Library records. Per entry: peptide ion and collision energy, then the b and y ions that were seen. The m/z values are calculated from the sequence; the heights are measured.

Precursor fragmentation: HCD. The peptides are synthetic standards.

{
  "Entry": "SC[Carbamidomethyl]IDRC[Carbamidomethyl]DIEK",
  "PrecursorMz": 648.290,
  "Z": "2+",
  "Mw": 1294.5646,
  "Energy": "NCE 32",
  "peaks": [[147.113, 0.411, "y1"], [248.070, 0.304, "b2"], [276.155, 0.214, "y2"], [361.154, 0.025, "b3"], [389.239, 0.141, "y3"], [410.703, 0.025, "y6²⁺"], [454.173, 0.166, "b7²⁺"], [476.181, 0.035, "b4"], [504.266, 0.010, "y4"], [510.716, 0.024, "b8²⁺"], [524.758, 0.042, "y8²⁺"], [575.237, 0.013, "b9²⁺"], [604.774, 0.082, "y9²⁺"], [632.282, 0.068, "b5"], [664.297, 0.026, "y5"], [792.313, 0.017, "b6"], [907.340, 1.000, "b7"], [935.425, 0.101, "y7"], [1020.424, 0.384, "b8"], [1048.509, 0.151, "y8"], [1149.466, 0.484, "b9"]]
}

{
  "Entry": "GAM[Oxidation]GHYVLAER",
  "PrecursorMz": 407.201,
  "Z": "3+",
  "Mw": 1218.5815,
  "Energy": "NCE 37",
  "peaks": [[129.066, 0.230, "b2"], [175.119, 0.970, "y1"], [304.162, 0.189, "y2"], [375.199, 0.800, "y3"], [444.240, 0.150, "y7²⁺"], [470.182, 0.110, "b5"], [472.751, 0.039, "y8²⁺"], [488.283, 1.000, "y4"], [587.351, 0.771, "y5"], [633.245, 0.055, "b6"], [750.414, 0.948, "y6"], [887.473, 0.054, "y7"], [944.495, 0.036, "y8"]]
}

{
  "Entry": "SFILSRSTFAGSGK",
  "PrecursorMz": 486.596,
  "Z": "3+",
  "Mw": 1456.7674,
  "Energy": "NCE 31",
  "peaks": [[147.113, 0.064, "y1"], [204.134, 0.079, "y2"], [235.108, 0.218, "b2"], [283.650, 0.003, "y6²⁺"], [291.166, 0.040, "y3"], [348.188, 0.098, "y4"], [348.192, 0.098, "b3"], [419.225, 0.050, "y5"], [455.741, 0.016, "y9²⁺"], [499.257, 0.214, "y10²⁺"], [555.799, 0.677, "y11²⁺"], [555.801, 0.677, "b10²⁺"], [566.293, 0.029, "y6"], [612.341, 1.000, "y12²⁺"], [667.341, 0.009, "y7"], [685.875, 0.042, "y13²⁺"], [754.373, 0.021, "y8"], [791.441, 0.003, "b7"], [892.489, 0.004, "b8"], [997.506, 0.014, "y10"], [1039.557, 0.003, "b9"], [1110.590, 0.007, "y11"], [1110.594, 0.007, "b10"]]
}

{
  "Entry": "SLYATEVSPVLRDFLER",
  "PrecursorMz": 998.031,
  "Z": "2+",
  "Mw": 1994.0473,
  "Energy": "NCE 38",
  "peaks": [[175.119, 0.863, "y1"], [201.123, 0.448, "b2"], [304.162, 0.081, "y2"], [364.187, 0.470, "b3"], [435.224, 0.148, "b4"], [536.271, 0.057, "b5"], [564.314, 1.000, "y4"], [572.827, 0.120, "y9²⁺"], [616.343, 0.119, "y10²⁺"], [665.314, 0.042, "b6"], [665.878, 0.239, "y11²⁺"], [679.341, 0.176, "y5"], [730.399, 0.040, "y12²⁺"], [764.383, 0.011, "b7"], [780.923, 0.063, "y13²⁺"], [816.441, 0.096, "y14²⁺"], [835.442, 0.011, "y6"], [897.973, 0.112, "y15²⁺"], [948.526, 0.013, "y7"], [954.515, 0.037, "y16²⁺"], [1144.647, 0.067, "y9"], [1231.679, 0.066, "y10"], [1316.721, 0.045, "b12"], [1330.748, 0.036, "y11"], [1431.748, 0.203, "b13"], [1820.943, 0.015, "b16"]]
}

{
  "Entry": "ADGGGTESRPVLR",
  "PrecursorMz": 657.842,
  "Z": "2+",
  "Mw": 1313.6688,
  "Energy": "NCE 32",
  "peaks": [[175.119, 0.111, "y1"], [187.071, 0.017, "b2"], [244.093, 0.009, "b3"], [288.203, 0.013, "y2"], [364.232, 0.104, "y6²⁺"], [484.324, 0.084, "y4"], [536.299, 0.013, "y10²⁺"], [564.810, 1.000, "y11²⁺"], [622.323, 0.014, "y12²⁺"], [727.457, 0.012, "y6"], [831.359, 0.035, "b9"], [1140.564, 0.063, "b12"]]
}

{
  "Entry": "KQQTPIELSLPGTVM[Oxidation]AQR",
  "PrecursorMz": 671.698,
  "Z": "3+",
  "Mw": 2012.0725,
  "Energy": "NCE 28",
  "peaks": [[175.119, 0.023, "y1"], [257.161, 0.004, "b2"], [292.164, 0.013, "b5²⁺"], [303.178, 0.009, "y2"], [348.706, 0.011, "b6²⁺"], [361.187, 0.004, "y6²⁺"], [374.215, 0.021, "y3"], [385.219, 0.019, "b3"], [413.227, 0.066, "b7²⁺"], [438.224, 0.815, "y8²⁺"], [469.769, 0.050, "b8²⁺"], [486.267, 0.076, "b4"], [494.766, 0.056, "y9²⁺"], [513.285, 0.069, "b9²⁺"], [521.250, 0.044, "y4"], [569.827, 0.012, "b10²⁺"], [618.353, 0.004, "b11²⁺"], [620.318, 0.036, "y5"], [696.404, 0.101, "b6"], [721.366, 0.037, "y6"], [778.388, 0.087, "y7"], [825.446, 0.139, "b7"], [875.440, 1.000, "y8"], [938.531, 0.040, "b8"], [988.524, 0.023, "y9"], [1025.563, 0.118, "b9"], [1075.556, 0.025, "y10"], [1138.647, 0.155, "b10"], [1188.641, 0.003, "y11"], [1292.721, 0.003, "b12"]]
}

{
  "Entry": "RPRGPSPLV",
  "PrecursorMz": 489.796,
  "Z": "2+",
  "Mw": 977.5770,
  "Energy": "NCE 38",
  "peaks": [[118.086, 0.398, "y1"], [231.170, 0.200, "y2"], [234.146, 0.159, "b4²⁺"], [254.161, 0.281, "b2"], [282.672, 0.111, "b5²⁺"], [326.188, 0.382, "b6²⁺"], [328.223, 0.546, "y3"], [374.714, 0.295, "b7²⁺"], [410.262, 0.121, "b3"], [415.255, 0.051, "y4"], [431.256, 0.562, "b8²⁺"], [467.284, 0.141, "b4"], [512.308, 0.056, "y5"], [564.336, 0.078, "b5"], [569.329, 0.060, "y6"], [725.430, 0.107, "y7"], [748.421, 0.073, "b7"], [822.483, 1.000, "y8"]]
}

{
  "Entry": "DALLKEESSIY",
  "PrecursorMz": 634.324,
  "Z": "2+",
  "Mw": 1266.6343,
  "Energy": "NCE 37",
  "peaks": [[182.081, 1.000, "y1"], [187.071, 0.333, "b2"], [295.165, 0.121, "y2"], [300.155, 0.787, "b3"], [400.213, 0.007, "b7²⁺"], [413.239, 0.211, "b4"], [541.334, 0.031, "b5"], [670.377, 0.133, "b6"], [799.420, 0.114, "b7"], [855.409, 0.041, "y7"], [886.452, 0.048, "b8"], [968.494, 0.025, "y8"], [973.484, 0.062, "b9"], [1086.568, 0.008, "b10"]]
}

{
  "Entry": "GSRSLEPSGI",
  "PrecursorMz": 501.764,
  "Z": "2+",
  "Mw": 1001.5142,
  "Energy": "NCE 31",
  "peaks": [[132.102, 0.168, "y1"], [145.061, 0.011, "b2"], [189.123, 0.243, "y2"], [251.143, 0.003, "b5²⁺"], [276.155, 0.068, "y3"], [301.162, 0.032, "b3"], [315.664, 0.006, "b6²⁺"], [364.190, 0.082, "b7²⁺"], [373.208, 0.334, "y4"], [388.194, 0.032, "b4"], [407.706, 0.032, "b8²⁺"], [436.217, 0.046, "b9²⁺"], [501.278, 0.115, "b5"], [630.321, 1.000, "b6"], [727.373, 0.022, "b7"], [814.405, 0.281, "b8"], [858.468, 0.005, "y8"], [871.427, 0.320, "b9"]]
}

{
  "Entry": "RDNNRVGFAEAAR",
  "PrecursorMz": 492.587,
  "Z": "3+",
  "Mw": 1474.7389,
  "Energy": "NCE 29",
  "peaks": [[175.119, 1.000, "y1"], [246.156, 0.047, "y2"], [259.140, 0.046, "y5²⁺"], [272.135, 0.444, "b2"], [317.193, 0.595, "y3"], [328.665, 0.694, "b5²⁺"], [332.674, 0.054, "y6²⁺"], [378.199, 0.089, "b6²⁺"], [386.178, 0.100, "b3"], [406.710, 0.072, "b7²⁺"], [410.719, 0.032, "y8²⁺"], [446.236, 0.258, "y4"], [480.244, 0.101, "b8²⁺"], [488.770, 0.062, "y9²⁺"], [500.221, 0.072, "b4"], [515.763, 0.182, "b9²⁺"], [517.273, 0.437, "y5"], [580.284, 0.961, "b10²⁺"], [602.813, 0.689, "y11²⁺"], [615.802, 0.544, "b11²⁺"], [651.321, 0.805, "b12²⁺"], [660.326, 0.516, "y12²⁺"], [664.341, 0.135, "y6"], [721.363, 0.376, "y7"], [820.431, 0.197, "y8"]]
}

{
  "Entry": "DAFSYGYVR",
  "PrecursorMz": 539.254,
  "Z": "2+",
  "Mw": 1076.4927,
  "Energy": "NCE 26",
  "peaks": [[175.119, 0.040, "y1"], [187.071, 0.226, "b2"], [274.187, 0.035, "y2"], [329.171, 0.030, "y5²⁺"], [334.140, 0.165, "b3"], [372.687, 0.011, "y6²⁺"], [421.172, 0.076, "b4"], [437.251, 0.025, "y3"], [446.222, 0.182, "y7²⁺"], [481.740, 0.003, "y8²⁺"], [494.272, 0.464, "y4"], [584.235, 0.007, "b5"], [641.257, 0.003, "b6"], [657.336, 0.563, "y5"], [744.367, 1.000, "y6"], [804.320, 0.003, "b7"], [891.436, 0.368, "y7"]]
}